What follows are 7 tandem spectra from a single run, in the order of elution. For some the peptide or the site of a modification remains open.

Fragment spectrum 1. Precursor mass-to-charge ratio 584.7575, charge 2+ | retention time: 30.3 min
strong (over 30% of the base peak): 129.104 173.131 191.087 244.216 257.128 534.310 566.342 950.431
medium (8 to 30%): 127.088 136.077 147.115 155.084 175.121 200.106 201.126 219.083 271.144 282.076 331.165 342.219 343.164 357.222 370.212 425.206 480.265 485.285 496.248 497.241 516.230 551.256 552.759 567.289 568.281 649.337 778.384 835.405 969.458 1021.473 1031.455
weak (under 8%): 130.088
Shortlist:
  M(ox)AN(deam)GEDPYVR - 99%
Calculated mass: 1167.4866 Da
Explained intensity: 42%
Residues the ladder does not order: P7-V9
Labelled peaks: 136.077 (imm. Y); 155.084 (b2-CH4SO+); 175.121 (y1+); 191.087 (a2+); 219.083 (b2+); 534.310 (y4+); 552.759 (parent-CH4SO++); 649.337 (y5+); 778.384 (y6+); 835.405 (y7+); 950.431 (y8+); 1021.473 (y9+)

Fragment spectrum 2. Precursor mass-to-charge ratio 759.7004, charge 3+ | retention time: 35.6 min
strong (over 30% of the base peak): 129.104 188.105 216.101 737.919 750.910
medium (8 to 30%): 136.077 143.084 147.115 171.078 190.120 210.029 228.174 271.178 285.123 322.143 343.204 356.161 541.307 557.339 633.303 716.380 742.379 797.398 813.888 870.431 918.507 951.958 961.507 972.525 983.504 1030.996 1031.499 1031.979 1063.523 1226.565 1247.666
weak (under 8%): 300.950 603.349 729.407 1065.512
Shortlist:
  NTSAYITNNADQSVNGDHNLK picked at isotope +1 - 90%
Calculated mass: 2275.0465 Da
Explained intensity: 42%
Residues the ladder does not order: N1-T2, S3-A4, T7-Q12, S13-V14, N15-L20
Labelled peaks: 129.104 (y1-H2O+); 136.077 (imm. Y); 147.115 (y1+); 188.105 (a2+); 216.101 (b2+); 285.123 (b3-H2O+); 322.143 (int. SAY); 356.161 (b4-H2O+); 797.398 (y7+); 813.888 (y15++); 870.431 (y16++); 951.958 (y17++); 983.504 (y9+); 1030.996 (y19++); 1031.499 (y19++ isotope)

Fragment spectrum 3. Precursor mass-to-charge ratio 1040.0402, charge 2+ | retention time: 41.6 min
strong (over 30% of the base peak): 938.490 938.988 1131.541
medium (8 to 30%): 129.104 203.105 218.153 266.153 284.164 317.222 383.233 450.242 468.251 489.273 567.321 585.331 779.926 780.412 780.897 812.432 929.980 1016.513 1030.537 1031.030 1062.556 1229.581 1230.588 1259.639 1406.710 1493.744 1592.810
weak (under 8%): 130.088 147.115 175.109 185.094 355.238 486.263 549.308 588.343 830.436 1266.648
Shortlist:
  TTPSVVSFKN(deam)GENQVGDVAK picked at isotope +1 - 90%
Calculated mass: 2077.0328 Da
Explained intensity: 86%
Residues the ladder does not order: P3-V5, G11-Q14, G16-D17
Labelled peaks: 129.104 (y1-H2O+); 130.088 (y1-NH3+); 147.115 (y1+); 175.109 (a2+); 185.094 (b2-H2O+); 203.105 (b2+); 218.153 (y2+); 266.153 (int. PSV-H2O); 284.164 (int. PSV); 317.222 (y3+); 383.233 (int. PSVV); 468.251 (b5-H2O+); 486.263 (b5+); 489.273 (y5+); 567.321 (b6-H2O+); 585.331 (b6+); 588.343 (y6+); 812.432 (y8-H2O+); 929.980 (y18-NH3++); 938.490 (y18++); 938.988 (y18++ isotope); 1016.513 (y10+); 1030.537 (parent-H2O++); 1031.030 (parent-NH3++); 1062.556 (b10+); 1131.541 (y11+); 1259.639 (y12+); 1406.710 (y13+); 1493.744 (y14+); 1592.810 (y15+)

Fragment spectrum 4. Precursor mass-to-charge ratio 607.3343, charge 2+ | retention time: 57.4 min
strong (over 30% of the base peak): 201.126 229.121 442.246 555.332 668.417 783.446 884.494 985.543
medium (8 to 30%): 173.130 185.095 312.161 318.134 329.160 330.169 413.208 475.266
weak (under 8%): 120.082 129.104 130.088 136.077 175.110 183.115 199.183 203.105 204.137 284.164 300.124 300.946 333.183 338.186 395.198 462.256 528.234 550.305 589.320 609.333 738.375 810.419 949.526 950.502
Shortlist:
  DLTTDLLIN(-nh3)GR - 70%
Labelled peaks: 175.110 (int. TT-CO); 185.095 (int. TT-H2O); 201.126 (a2+); 203.105 (int. TT); 229.121 (b2+); 300.124 (int. TTD-H2O); 312.161 (b3-H2O+); 318.134 (int. TTD); 329.160 (y3+); 330.169 (b3+); 413.208 (b4-H2O+); 442.246 (y4+); 528.234 (b5-H2O+); 555.332 (y5+); 668.417 (y6+); 783.446 (y7+); 884.494 (y8+); 985.543 (y9+)

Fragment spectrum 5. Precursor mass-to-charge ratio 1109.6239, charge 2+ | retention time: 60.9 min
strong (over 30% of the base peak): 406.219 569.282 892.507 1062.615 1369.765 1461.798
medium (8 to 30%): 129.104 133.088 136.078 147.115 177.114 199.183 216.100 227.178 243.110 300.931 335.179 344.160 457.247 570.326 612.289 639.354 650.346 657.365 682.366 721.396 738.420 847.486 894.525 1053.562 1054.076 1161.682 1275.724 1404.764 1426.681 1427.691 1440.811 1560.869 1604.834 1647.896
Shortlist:
  LITNQSVGENVGLPLLYAGMK picked at isotope +1 - 99%
Calculated mass: 2216.1875 Da
Explained intensity: 73%
Residues the ladder does not order: T3-Q5, G12-L13, P14-L15, G19-M20
Labelled peaks: 129.104 (y1-H2O+); 136.078 (imm. Y); 147.115 (y1+); 199.183 (a2+); 216.100 (int. TN); 227.178 (b2+); 243.110 (int. NQ); 335.179 (y3+); 344.160 (int. TNQ); 406.219 (y4+); 457.247 (int. ITNQ); 569.282 (y5+); 570.326 (b5+); 639.354 (b6-H2O+); 657.365 (b6+); 682.366 (y6+); 738.420 (b7-H2O+); 892.507 (y8+); 1062.615 (y10+); 1161.682 (y11+); 1275.724 (y12+); 1404.764 (y13+); 1461.798 (y14+); 1560.869 (y15+); 1647.896 (y16+)

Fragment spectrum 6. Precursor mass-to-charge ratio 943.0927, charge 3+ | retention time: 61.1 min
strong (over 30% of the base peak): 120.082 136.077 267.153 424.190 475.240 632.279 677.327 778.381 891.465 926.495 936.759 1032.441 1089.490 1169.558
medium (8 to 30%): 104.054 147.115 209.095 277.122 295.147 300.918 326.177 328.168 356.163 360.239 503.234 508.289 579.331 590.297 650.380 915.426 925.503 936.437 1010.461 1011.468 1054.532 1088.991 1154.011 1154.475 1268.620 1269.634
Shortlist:
  Q(deam)PFFELGDM(ox)TDEMVDYLTSDDGRK picked at isotope +1 - 50%
  QPFFELGDM(ox)TDEMVDYLTSDDGRK picked at isotope +2 - 25%
  QPFFELGDMTDEM(ox)VDYLTSDDGRK picked at isotope +2 - 15%
Labelled peaks for the leading candidate: 104.054 (imm. M); 120.082 (imm. F); 136.077 (imm. Y); 147.115 (y1+); 209.095 (b2-H2O+); 267.153 (int. FF-CO); 277.122 (int. FE); 295.147 (int. FF); 356.163 (b3-H2O+); 360.239 (y3+); 424.190 (int. FFE); 503.234 (b4-H2O+); 590.297 (y5+); 632.279 (b5-H2O+); 677.327 (y6+); 778.381 (y7+); 891.465 (y8+); 936.759 (parent-H2O+++); 1032.441 (y18++); 1054.532 (y9+); 1088.991 (y19++); 1089.490 (y19++ isotope); 1169.558 (y10+); 1268.620 (y11+); 1269.634 (y11+ isotope)

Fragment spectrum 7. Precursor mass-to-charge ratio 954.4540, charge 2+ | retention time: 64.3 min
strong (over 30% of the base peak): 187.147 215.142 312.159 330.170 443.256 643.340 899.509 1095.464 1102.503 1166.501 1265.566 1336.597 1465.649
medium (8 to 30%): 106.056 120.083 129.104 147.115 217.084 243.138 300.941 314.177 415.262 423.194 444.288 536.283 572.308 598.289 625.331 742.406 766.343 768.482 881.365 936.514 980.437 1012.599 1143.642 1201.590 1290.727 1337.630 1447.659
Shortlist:
  N(deam)TLIEAVADVDDDLM(ox)EK - 99%
Calculated mass: 1906.8718 Da
Explained intensity: 75%
Residues the ladder does not order: N1-T2, M15-E16
Labelled peaks: 129.104 (y1-H2O+); 147.115 (y1+); 187.147 (int. TL-CO); 215.142 (int. TL); 217.084 (b2+); 243.138 (int. IE); 312.159 (b3-H2O+); 314.177 (int. IEA); 330.170 (b3+); 415.262 (a4+); 423.194 (y3+); 443.256 (b4+); 536.283 (y4+); 572.308 (b5+); 625.331 (b6-H2O+); 643.340 (b6+); 742.406 (b7+); 766.343 (y6+); 881.365 (y7+); 980.437 (y8+); 1095.464 (y9+); 1102.503 (y10-CH4SO+); 1166.501 (y10+); 1265.566 (y11+); 1336.597 (y12+); 1447.659 (y13-H2O+); 1465.649 (y13+)

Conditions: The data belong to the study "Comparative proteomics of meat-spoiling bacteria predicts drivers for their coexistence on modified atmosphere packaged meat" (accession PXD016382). Sample conditions: material: bacterial cells; medium: meat simulation medium; time: exponential growth phase. The digestion used trypsin. Note that the data were acquired on Q Exactive HF-X with HCD fragmentation.